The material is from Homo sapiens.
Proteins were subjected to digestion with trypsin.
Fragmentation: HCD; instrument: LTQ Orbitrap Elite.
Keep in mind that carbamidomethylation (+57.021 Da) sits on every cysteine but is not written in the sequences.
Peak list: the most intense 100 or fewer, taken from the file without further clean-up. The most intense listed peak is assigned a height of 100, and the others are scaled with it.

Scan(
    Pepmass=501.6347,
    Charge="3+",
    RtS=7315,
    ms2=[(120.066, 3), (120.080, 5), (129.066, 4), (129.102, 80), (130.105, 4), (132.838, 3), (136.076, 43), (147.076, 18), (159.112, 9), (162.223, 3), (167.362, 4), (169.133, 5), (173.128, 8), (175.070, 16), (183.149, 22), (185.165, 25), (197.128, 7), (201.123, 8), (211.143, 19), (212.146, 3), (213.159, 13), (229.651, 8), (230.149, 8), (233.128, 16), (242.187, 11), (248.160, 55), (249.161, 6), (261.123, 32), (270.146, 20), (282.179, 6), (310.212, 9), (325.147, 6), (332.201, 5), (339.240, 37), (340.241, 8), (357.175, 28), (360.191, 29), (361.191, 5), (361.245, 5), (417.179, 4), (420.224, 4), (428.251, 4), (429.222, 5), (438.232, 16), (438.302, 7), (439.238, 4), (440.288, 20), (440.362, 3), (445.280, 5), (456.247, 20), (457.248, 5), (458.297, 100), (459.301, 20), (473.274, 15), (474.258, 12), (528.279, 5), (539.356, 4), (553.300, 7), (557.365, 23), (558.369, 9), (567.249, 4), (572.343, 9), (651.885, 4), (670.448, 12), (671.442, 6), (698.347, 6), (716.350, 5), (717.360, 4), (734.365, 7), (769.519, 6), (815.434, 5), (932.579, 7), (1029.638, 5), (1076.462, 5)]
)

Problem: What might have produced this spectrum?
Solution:
* SSLSVPYVIVPLKT: high, 99%

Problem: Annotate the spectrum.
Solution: 120.066 is y1, 248.160 is y2, 361.245 is y3, 458.297 is y4, 229.651 is y4^2, 557.365 is y5, 670.448 is y6, 769.519 is y7, 932.579 is y8, 1029.638 is y9, 175.070 is b2, 474.258 is b5, 734.365 is b7, 230.149 is y2-H2O, 440.288 is y4-H2O, 539.356 is y5-H2O, 270.146 is b3-H2O, 357.175 is b4-H2O, 456.247 is b5-H2O, 553.300 is b6-H2O, 716.350 is b7-H2O, 815.434 is b8-H2O, 147.076 is a2, 169.133 is internal-VP-CO, 173.128 is internal-SL-CO, 183.149 is internal-PL-CO, 185.165 is internal-VI-CO, 197.128 is internal-VP, 201.123 is internal-SL, 211.143 is internal-PL, 213.159 is internal-VI, 233.128 is internal-PY-CO, 242.187 is internal-LK, 261.123 is internal-PY, 310.212 is internal-IVP, 339.240 is internal-PLK, 360.191 is internal-VPY, 473.274 is internal-PYVI, 572.343 is internal-PYVIV, 136.076 is Imm-Y, 212.146 is internal-PL+i, 249.161 is y2+i, 340.241 is internal-PLK+i, 361.191 is internal-VPY+i, 457.248 is b5-H2O+i, 459.301 is y4+i, 558.369 is y5+i, 717.360 is b7-H2O+i